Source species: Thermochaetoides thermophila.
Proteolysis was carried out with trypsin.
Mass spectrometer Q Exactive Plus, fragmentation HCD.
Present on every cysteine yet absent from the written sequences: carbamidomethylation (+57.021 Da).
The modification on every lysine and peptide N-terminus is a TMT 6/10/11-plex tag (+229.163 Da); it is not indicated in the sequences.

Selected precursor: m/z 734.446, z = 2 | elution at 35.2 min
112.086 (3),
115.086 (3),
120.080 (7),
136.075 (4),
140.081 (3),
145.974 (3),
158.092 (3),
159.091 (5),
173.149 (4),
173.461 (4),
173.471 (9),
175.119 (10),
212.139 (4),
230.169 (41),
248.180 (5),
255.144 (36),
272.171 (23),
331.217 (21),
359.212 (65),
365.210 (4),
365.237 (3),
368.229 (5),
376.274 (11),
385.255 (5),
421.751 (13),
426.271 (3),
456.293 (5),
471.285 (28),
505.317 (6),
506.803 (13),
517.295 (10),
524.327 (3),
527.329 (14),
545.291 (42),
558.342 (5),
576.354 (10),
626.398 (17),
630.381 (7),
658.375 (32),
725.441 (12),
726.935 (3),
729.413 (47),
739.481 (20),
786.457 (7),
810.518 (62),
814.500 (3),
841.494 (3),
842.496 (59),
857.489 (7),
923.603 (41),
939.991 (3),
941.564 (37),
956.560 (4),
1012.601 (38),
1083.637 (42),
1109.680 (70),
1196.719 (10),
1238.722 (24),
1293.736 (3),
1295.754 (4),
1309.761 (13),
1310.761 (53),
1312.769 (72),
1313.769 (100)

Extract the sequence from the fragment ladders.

The precursor's neutral mass is 1466.877 Da, given m/z 734.446 and charge 2+.

y series, C-terminal residue first, counted from water plus a proton (19.018):
y1 175.119: +156.101 = R
y2 272.171: +97.052 = P
y3 385.255: +113.084 = L/I
y4 456.293: +71.038 = A
y5 527.329: +71.036 = A
y6 626.398: +99.069 = V
y7 739.481: +113.083 = L/I
y8 810.518: +71.037 = A
y9 923.603: +113.085 = L/I
y10 1109.680: +186.077 = W
From the final y ion to the full peptide (MH+): 358.20 = E with the terminal +229.16

The b series goes from the N-terminus, and its starting value is a proton (1.007):
b1 359.212: +358.205 = E with the terminal +229.16
b2 545.291: +186.079 = W
b3 658.375: +113.084 = L/I
b4 729.413: +71.038 = A
b5 842.496: +113.083 = L/I
b6 941.564: +99.068 = V
b7 1012.601: +71.037 = A
b8 1083.637: +71.036 = A
b9 1196.719: +113.082 = L/I
Gap between the last b ion and the whole peptide (MH+, less water): 253.16 = possibly P + R (order not shown)

Match = EWIALVAALPR, mass (calc.) = 1466.881 Da. The ladders do not distinguish L from I.

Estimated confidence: high
Peak identities:
112.086 → imm(R-NH3)
158.092 → y1-NH3
159.091 → imm(W)
175.119 → y1
230.169 → intact tag
255.144 → y2-NH3
272.171 → y2
331.217 → a1
359.212 → b1
368.229 → y3-NH3
385.255 → y3
456.293 → y4
517.295 → a2
527.329 → y5
545.291 → b2
626.398 → y6
630.381 → a3
658.375 → b3
725.441 → prec-H2O 2+
729.413 → b4
739.481 → y7
810.518 → y8
814.500 → a5
842.496 → b5
923.603 → y9
941.564 → b6
1012.601 → b7
1083.637 → b8
1109.680 → y10
1196.719 → b9